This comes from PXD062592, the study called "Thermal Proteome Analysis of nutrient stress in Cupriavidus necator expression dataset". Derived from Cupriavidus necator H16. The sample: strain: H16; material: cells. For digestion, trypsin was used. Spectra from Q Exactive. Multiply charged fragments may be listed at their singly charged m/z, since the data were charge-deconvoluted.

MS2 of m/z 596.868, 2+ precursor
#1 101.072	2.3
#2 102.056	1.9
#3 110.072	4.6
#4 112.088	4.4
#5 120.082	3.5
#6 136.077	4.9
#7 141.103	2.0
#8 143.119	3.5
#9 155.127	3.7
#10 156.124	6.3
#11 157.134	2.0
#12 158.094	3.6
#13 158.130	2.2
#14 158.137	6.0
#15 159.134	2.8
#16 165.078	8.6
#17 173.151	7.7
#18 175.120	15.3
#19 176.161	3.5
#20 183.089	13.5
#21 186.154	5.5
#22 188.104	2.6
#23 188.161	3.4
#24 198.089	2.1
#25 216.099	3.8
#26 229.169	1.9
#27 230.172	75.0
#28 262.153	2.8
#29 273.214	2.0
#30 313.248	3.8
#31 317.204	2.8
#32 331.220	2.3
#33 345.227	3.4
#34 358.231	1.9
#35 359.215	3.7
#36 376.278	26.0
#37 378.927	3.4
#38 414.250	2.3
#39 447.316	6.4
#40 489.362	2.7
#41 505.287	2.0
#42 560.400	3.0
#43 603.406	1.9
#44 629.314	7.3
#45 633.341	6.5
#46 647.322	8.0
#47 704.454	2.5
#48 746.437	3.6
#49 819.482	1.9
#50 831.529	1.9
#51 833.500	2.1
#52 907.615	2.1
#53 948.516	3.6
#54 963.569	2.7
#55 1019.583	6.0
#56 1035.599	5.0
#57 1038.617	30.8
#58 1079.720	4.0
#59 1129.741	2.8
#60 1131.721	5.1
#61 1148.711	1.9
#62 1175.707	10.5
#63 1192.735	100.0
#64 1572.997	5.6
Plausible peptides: {"(tmt)-STSQLAK(tmt)": "90%"}
Calculated mass: 1191.7229 Da
Taxon: Cupriavidus necator
Observed mass: 1191.721 Da
Order not fixed by the main ion series: T2-S3
Fragment assignments:
1192.735 precursor
230.172 intact tag
376.278 y1
633.341 b4
447.316 y2
560.400 y3
317.204 b1
101.072 Q immonium
505.287 b3